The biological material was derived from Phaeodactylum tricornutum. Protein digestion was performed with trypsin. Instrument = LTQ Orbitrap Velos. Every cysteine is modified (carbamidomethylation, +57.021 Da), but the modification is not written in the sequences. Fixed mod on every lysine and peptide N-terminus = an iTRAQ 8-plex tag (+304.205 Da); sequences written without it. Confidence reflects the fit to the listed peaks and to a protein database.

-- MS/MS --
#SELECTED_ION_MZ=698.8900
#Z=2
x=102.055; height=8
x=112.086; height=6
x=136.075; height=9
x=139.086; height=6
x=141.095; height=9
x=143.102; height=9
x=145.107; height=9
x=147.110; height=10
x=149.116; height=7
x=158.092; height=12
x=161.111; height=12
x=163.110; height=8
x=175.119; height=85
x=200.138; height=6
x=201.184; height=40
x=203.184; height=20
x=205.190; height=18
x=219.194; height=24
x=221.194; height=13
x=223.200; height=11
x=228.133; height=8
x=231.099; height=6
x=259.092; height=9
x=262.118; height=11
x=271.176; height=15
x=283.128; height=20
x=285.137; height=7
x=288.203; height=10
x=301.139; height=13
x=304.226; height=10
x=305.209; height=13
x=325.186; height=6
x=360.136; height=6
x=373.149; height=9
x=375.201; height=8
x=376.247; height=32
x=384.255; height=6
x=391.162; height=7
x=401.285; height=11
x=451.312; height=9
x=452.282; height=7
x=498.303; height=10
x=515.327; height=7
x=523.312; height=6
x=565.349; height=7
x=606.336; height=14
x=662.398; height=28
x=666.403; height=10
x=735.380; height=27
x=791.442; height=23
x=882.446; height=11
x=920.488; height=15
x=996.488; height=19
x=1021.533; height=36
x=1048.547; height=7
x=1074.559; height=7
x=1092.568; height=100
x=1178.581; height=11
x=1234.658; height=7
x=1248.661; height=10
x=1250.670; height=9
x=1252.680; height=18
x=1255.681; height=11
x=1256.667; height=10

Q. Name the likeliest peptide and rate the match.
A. ATEEFNLLR, 99%

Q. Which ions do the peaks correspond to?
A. 102.055 is imm. E | 112.086 is imm. R-NH3 | 158.092 is y1-NH3 | 175.119 is y1 | 200.138 is internal-NL-CO | 228.133 is internal-NL | 231.099 is internal-TE | 259.092 is internal-EE | 262.118 is internal-FN | 271.176 is y2-NH3 | 288.203 is y2 | 305.209 is cleaved tag | 360.136 is internal-TEE | 373.149 is internal-EFN-H2O | 375.201 is internal-FNL | 376.247 is b1 | 384.255 is y3-NH3 | 391.162 is internal-EFN | 401.285 is y3 | 498.303 is y4-NH3 | 515.327 is y4 | 606.336 is b3 | 662.398 is y5 | 735.380 is b4 | 791.442 is y6 | 882.446 is b5 | 920.488 is y7 | 996.488 is b6 | 1021.533 is y8 | 1092.568 is b7-NH3

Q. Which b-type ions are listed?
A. b1, b3, b4, b5 and b6.

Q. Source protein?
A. Uncharacterized protein (PHATRDRAFT_46979, B7G215), residues 126 to 134.